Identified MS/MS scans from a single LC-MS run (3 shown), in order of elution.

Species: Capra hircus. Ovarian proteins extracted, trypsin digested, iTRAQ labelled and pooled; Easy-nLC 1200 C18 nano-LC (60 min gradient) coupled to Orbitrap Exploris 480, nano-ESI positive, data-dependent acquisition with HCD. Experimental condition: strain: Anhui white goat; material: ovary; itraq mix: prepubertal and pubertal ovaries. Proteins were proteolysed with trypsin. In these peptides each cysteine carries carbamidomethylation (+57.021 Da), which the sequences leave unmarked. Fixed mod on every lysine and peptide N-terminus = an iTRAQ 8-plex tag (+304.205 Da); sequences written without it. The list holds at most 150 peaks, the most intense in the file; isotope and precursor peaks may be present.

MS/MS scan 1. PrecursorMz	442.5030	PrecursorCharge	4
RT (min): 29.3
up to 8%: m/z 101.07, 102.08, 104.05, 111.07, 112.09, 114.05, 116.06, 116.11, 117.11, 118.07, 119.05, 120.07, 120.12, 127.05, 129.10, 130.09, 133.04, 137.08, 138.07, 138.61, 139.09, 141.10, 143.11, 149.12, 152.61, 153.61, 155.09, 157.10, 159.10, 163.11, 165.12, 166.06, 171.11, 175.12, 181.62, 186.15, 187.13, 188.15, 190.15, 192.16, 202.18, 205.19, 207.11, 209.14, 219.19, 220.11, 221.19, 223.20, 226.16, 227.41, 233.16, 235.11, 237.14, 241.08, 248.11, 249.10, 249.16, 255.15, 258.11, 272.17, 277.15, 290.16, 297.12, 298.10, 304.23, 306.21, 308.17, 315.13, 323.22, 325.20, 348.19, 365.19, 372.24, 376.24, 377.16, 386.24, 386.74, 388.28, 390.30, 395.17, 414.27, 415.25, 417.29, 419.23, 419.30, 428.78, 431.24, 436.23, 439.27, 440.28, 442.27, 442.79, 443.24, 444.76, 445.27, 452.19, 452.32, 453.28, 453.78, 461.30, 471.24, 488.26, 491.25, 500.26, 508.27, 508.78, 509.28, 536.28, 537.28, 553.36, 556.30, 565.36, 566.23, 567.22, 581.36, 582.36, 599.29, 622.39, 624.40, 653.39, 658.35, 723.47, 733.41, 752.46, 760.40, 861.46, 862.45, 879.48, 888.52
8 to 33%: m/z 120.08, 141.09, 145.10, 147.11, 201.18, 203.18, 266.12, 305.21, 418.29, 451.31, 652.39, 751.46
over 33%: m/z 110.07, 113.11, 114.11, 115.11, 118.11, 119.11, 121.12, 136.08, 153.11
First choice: LYAVHQEGNK (confidence 99%)
Theoretical neutral mass: 1765.9936 Da
Error: -6.1 ppm
Observed mass: 1765.983 Da
Fragment annotation: Q immonium = 101.07; H immonium = 110.07; H immonium isotope = 111.07; tag reporter = 113.11; tag reporter = 114.11; tag reporter = 115.11; tag reporter = 116.11; tag reporter = 117.11; tag reporter = 118.11; tag reporter = 119.11; tag reporter = 120.12; tag reporter = 121.12; Y immonium = 136.08; Y immonium isotope = 137.08; y1++ = 226.16; internal QEG-H2O = 297.12; tag ion = 305.21; tag ion isotope = 306.21; internal AVH = 308.17; internal QEG = 315.13; internal VHQ = 365.19; internal HQE-H2O = 377.16; a1 = 390.30; internal HQE = 395.17; b1 = 418.29; y5-H2O++ = 431.24; internal AVHQ = 436.23; b5++ = 444.76; b5++ isotope = 445.27; y1 = 451.31; internal HQEG = 452.19; y1 isotope = 452.32; y6-NH3++ = 500.26; y6++ = 508.78; y6++ isotope = 509.28; a2 = 553.36; y2 = 565.36; b2 = 581.36; b2 isotope = 582.36; y3 = 622.39; a3 = 624.40; b3 = 652.39; b3 isotope = 653.39; a4 = 723.47; y4-H2O = 733.41; b4 = 751.46; b4 isotope = 752.46; y5-H2O = 861.46; y5-NH3 = 862.45; y5 = 879.48; b5 = 888.52

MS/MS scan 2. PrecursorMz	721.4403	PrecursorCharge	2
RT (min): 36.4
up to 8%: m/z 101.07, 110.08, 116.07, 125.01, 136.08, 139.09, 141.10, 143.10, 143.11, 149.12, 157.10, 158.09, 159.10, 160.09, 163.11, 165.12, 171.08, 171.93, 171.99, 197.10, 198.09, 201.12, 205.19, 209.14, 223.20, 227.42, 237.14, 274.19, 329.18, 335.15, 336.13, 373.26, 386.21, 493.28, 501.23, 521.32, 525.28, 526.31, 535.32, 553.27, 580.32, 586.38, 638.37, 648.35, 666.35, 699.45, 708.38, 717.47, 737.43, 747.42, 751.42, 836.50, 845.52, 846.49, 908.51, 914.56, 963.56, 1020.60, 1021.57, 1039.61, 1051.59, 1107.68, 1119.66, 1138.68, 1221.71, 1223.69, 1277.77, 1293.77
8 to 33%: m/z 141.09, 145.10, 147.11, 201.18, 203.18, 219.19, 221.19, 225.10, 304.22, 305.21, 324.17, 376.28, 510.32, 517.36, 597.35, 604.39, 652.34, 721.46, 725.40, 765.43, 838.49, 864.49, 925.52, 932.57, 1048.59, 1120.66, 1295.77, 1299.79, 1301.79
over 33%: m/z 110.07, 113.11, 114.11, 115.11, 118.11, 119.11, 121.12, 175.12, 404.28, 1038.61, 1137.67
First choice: VLSIQSHVVR (confidence 99%)
Theoretical neutral mass: 1440.8720 Da
Error: -4.1 ppm
Observed mass: 1440.866 Da
Fragment annotation: Q immonium = 101.07; H immonium = 110.07; tag reporter = 113.11; tag reporter = 114.11; tag reporter = 115.11; tag reporter = 118.11; tag reporter = 119.11; tag reporter = 121.12; y1-NH3 = 158.09; y1 = 175.12; internal SH-CO = 197.10; internal LS = 201.12; internal HV-CO = 209.14; internal SH = 225.10; internal HV = 237.14; y2 = 274.19; internal SHV = 324.17; internal SIQ = 329.18; y3 = 373.26; a1 = 376.28; b1 = 404.28; y4-NH3 = 493.28; y4 = 510.32; b2 = 517.36; b7-H2O++ = 526.31; b7++ = 535.32; y5-NH3 = 580.32; b3-H2O = 586.38; y5 = 597.35; b3 = 604.39; y6-NH3 = 708.38; b4 = 717.47; y6 = 725.40; y7 = 838.49; b6-H2O = 914.56; y8 = 925.52; b6 = 932.57; y9-H2O = 1020.60; y9-NH3 = 1021.57; y9 = 1038.61; y9 isotope = 1039.61

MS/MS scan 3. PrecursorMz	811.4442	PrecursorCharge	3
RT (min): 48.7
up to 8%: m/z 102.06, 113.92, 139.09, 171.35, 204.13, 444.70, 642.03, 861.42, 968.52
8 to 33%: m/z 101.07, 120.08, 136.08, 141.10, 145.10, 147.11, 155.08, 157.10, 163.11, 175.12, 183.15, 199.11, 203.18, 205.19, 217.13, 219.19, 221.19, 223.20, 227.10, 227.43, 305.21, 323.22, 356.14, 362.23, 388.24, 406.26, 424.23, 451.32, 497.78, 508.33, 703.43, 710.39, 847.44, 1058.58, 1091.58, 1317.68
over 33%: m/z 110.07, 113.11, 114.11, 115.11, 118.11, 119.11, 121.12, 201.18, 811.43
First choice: TPLSPEELGLPFHSDGK (confidence 99%)
Theoretical neutral mass: 2431.3208 Da
Error: -4.1 ppm
Observed mass: 2431.311 Da
Fragment annotation: E immonium = 102.06; H immonium = 110.07; tag reporter = 113.11; tag reporter = 114.11; tag reporter = 115.11; tag reporter = 118.11; tag reporter = 119.11; tag reporter = 121.12; tag ion = 305.21; internal PEE = 356.14; b1 = 406.26; y5++ = 424.23; y1 = 451.32; y2 = 508.33; b4 = 703.43; y4 = 710.39; y5 = 847.44; b7 = 1058.58; y7 = 1091.58